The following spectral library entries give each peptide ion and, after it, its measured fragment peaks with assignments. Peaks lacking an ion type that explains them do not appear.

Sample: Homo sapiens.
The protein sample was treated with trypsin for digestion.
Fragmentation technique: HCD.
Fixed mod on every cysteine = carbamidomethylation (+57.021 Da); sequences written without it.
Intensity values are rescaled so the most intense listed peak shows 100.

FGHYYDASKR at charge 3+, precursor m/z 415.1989
110.071	55	imm(H)
120.081	100	imm(F)
136.075	52	imm(Y)
167.092	9	int(GH-28)
175.118	60	y1
195.087	35	int(GH)
231.146	18	y4(2+)
303.214	12	y2
342.157	23	b3
347.170	26	y8(3+)
358.150	8	int(GHY)
366.177	20	y9(3+)
390.247	33	y3
461.284	29	y4
520.251	21	y8(2+)
548.760	30	y9(2+)
576.309	30	y5
668.289	8	b5
739.378	18	y6
783.318	14	b6
902.449	27	y7
Probability correct: 99%